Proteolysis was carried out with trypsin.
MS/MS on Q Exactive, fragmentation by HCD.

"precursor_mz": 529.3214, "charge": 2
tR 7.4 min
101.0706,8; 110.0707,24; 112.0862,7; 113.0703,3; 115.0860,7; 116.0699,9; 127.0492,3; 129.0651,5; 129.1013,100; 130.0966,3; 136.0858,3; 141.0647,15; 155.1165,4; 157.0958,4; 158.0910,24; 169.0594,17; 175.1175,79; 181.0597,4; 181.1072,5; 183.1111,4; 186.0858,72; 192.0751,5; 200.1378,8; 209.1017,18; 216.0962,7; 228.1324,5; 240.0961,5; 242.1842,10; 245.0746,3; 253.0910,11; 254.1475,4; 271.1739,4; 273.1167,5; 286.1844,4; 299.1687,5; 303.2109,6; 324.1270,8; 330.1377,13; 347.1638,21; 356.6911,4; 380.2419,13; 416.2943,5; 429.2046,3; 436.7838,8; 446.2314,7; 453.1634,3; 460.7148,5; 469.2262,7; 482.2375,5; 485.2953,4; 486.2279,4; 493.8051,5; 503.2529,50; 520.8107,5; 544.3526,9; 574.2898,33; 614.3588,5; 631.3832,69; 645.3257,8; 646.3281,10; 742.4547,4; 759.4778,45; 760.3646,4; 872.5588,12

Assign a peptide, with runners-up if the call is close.
1. ANIKSQIKR (0.90)

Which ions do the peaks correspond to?
175.1175,y1
303.2109,y2
416.2943,y3
544.3526,y4
631.3832,y5
759.4778,y6
380.2419,y6^2
872.5588,y7
436.7838,y7^2
493.8051,y8^2
186.0858,b2
299.1687,b3
286.1844,y2-NH3
614.3588,y5-NH3
742.4547,y6-NH3
485.2953,y8-NH3^2
169.0594,b2-NH3
158.0910,a2
271.1739,a3
520.8107,precursor-NH3^2
200.1378,internal-NI-CO
216.0962,internal-SQ
228.1324,internal-NI
242.1842,internal-IK
101.0706,imm(Q)
112.0862,imm(R-NH3)

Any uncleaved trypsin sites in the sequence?
The enzyme failed to cut after K4 and K8, giving a count of 2.

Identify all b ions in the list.
b2 and b3.